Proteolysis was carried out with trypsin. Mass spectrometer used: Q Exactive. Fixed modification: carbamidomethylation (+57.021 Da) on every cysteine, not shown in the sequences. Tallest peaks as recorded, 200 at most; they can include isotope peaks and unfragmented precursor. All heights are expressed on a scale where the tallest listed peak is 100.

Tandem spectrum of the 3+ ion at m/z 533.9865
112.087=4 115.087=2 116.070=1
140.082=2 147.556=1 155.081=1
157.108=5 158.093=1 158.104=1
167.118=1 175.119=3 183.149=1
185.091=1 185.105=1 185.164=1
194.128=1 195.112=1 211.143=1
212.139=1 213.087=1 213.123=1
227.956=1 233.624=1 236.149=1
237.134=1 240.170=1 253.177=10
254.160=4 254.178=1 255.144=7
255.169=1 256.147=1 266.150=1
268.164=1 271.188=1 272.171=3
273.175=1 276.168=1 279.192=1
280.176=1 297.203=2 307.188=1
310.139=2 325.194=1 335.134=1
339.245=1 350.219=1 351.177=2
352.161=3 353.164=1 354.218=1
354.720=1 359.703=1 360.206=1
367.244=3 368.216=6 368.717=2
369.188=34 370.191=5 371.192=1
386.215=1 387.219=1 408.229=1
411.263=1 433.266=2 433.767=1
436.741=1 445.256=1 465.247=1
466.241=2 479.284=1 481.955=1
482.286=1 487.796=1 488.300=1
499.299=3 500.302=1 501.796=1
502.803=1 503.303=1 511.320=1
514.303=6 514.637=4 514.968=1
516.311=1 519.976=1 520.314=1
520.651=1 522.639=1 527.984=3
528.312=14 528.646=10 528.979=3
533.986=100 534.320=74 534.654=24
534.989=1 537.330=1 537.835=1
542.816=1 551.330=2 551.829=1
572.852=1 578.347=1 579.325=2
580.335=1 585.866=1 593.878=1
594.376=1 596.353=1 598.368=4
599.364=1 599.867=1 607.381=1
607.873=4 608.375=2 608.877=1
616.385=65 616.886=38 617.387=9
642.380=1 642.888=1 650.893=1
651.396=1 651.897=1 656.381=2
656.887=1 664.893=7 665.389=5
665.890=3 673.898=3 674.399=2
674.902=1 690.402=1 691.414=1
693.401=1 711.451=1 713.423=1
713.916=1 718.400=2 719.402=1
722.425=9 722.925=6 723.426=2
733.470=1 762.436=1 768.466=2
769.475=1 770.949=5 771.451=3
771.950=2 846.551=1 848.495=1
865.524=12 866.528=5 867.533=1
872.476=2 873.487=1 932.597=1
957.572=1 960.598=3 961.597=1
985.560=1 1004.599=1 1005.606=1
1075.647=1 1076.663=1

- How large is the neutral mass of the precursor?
  1598.938 Da [(m/z − 1.00728) × 3].

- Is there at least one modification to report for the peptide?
  No reportable modification.

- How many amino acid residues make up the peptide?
  A total of 14 residues.

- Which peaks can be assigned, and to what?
  175.119: y(1) +R, 272.171: y(2) +P, 386.215: y(3) +N, 499.299: y(4) +L, 598.368: y(5) +V, 711.451: y(6) +I, 768.466: y(7) +G, 865.524: y(8) +P, 433.266: y(8)++, 511.320: y(9)++ +R, 616.385: y(11)++ +PI, 673.898: y(12)++ +D, 722.425: y(13)++ +P, 481.955: y(13)+++, 254.160: b(2) +RP, 369.188: b(3) +D, 466.241: b(4) +P, 233.624: b(4)++, 579.325: b(5) +I, 368.216: b(6)++ +R, 445.256: b(8)++ +PG, 501.796: b(9)++ +I, 551.330: b(10)++ +V, 607.873: b(11)++ +L, 664.893: b(12)++ +N, 713.423: b(13)++ +P, 157.108: y(1)-H2O, 158.093: y(1)-NH3, 255.144: y(2)-NH3, 848.495: y(8)-NH3, 1004.599: y(9)-NH3, 502.803: y(9)-NH3++, 713.916: y(13)-NH3++, 236.149: b(2)-H2O, 237.134: b(2)-NH3, 351.177: b(3)-H2O, 352.161: b(3)-NH3, 718.400: b(6)-NH3, 359.703: b(6)-NH3++, 408.229: b(7)-NH3++, 872.476: b(8)-NH3, 436.741: b(8)-NH3++, 985.560: b(9)-NH3, 542.816: b(10)-NH3++, 656.381: b(12)-NH3++, 527.984: precursor-H2O+++, 528.312: precursor-NH3+++, 533.986: precursor+++, 155.081: internal PG, 183.149: internal PI-CO, 185.091: internal PD-CO, 211.143: internal PI, 213.087: internal PD, 268.164: internal PGI, 310.139: internal PDP, 367.244: internal PIR, 112.087: imm R-NH3, 256.147: y(2)-NH3 isotope, 273.175: y(2) isotope, 353.164: b(3)-NH3 isotope, 360.206: b(6)-NH3++ isotope, 368.717: b(6)++ isotope, 370.191: b(3) isotope, 371.192: b(3) 2nd isotope, 387.219: y(3) isotope, 433.767: y(8)++ isotope, 482.286: y(13)+++ isotope, 500.302: y(4) isotope, 503.303: y(9)-NH3++ isotope, 528.646: precursor-NH3+++ isotope, 528.979: precursor-NH3+++ 2nd isotope, 534.320: precursor+++ isotope, 534.654: precursor+++ 2nd isotope, 534.989: precursor+++ 3rd isotope, 551.829: b(10)++ isotope, 608.375: b(11)++ isotope, 608.877: b(11)++ 2nd isotope, 616.886: y(11)++ isotope, 617.387: y(11)++ 2nd isotope, 656.887: b(12)-NH3++ isotope, 665.389: b(12)++ isotope, 665.890: b(12)++ 2nd isotope, 674.399: y(12)++ isotope, 674.902: y(12)++ 2nd isotope, 719.402: b(6)-NH3 isotope, 722.925: y(13)++ isotope, 723.426: y(13)++ 2nd isotope, 769.475: y(7) isotope, 866.528: y(8) isotope, 867.533: y(8) 2nd isotope, 1005.606: y(9)-NH3 isotope

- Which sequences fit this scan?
  RPDPIRPGIVLNPR
ID confidence: firm, 99%